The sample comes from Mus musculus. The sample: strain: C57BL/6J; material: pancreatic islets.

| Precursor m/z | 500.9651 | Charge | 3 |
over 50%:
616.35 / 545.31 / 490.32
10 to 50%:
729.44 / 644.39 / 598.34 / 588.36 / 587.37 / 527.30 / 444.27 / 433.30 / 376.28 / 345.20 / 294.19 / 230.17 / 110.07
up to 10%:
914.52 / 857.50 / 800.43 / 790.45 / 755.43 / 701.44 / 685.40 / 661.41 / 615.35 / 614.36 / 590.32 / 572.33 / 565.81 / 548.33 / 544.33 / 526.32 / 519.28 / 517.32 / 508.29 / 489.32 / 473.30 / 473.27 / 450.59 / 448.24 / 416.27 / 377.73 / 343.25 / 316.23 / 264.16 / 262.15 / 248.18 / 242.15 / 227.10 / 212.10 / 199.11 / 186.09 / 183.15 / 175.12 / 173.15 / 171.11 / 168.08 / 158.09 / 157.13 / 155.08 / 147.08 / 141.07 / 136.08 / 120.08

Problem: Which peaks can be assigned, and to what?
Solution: 376.28 y1 +K(tmt); 433.30 y2 +G; 490.32 y3 +G; 587.37 y4 +P; 294.19 y4^2+; 644.39 y5 +G; 345.20 b1 +(tmt)-N(deam); 444.27 b2 +V; 545.31 b3 +T; 616.35 b4 +A; 729.44 b5 +I; 857.50 b6 +Q; 914.52 b7 +G; 473.30 y3-NH3; 755.43 y6-NH3; 527.30 b3-H2O; 598.34 b4-H2O; 416.27 a2; 517.32 a3; 588.36 a4; 701.44 a5; 155.08 GP internal; 158.09 QG-CO internal; 186.09 QG internal; 212.10 GPG internal; 242.15 IQ internal; 230.17 intact tag

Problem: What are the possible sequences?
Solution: (tmt)-N(deam)VTAIQGPGGK(tmt)
Reliability: 99%

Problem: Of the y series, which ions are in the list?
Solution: y1, y2, y3, y4 and y5.

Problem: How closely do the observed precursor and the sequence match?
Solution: Calculated m/z 500.9644 implies an error of +1.4 ppm.

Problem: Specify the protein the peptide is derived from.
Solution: Isocitrate dehydrogenase [NAD] subunit alpha, mitochondrial (Idh3a, Q9D6R2), residues 67 to 77.